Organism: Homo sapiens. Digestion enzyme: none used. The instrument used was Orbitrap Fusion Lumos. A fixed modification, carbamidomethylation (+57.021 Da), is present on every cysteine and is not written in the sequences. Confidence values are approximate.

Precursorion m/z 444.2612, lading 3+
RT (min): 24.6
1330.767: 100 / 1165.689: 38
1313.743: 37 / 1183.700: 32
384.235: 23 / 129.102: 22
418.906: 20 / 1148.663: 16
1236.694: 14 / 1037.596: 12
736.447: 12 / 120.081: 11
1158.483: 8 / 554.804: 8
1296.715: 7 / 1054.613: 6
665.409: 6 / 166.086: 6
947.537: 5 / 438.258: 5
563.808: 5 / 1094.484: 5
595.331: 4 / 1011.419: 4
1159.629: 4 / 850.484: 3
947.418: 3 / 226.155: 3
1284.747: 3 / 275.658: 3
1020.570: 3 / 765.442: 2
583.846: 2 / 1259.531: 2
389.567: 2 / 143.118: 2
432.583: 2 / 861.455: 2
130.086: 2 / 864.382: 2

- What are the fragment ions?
  1330.767  parent
1165.689  b(10)
384.235  b(3)
1148.663  b(10)-NH3
1037.596  b(9)
736.447  y(6)
120.081  F immonium
665.409  y(5)
166.086  y(1)
947.537  y(8)
438.258  parent-H2O^3
595.331  b(5)
850.484  y(7)
1020.570  b(9)-NH3

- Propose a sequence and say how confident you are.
  * RLNPNASRKKF, almost certain, 99%

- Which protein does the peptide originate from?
  RNA-binding protein NOB1 (NOB1, Q9ULX3), residues 398 to 408.

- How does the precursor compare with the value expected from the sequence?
  Referenced to the computed m/z of 444.2616, the error is -0.9 ppm.

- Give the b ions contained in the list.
  b3, b5, b9 and b10.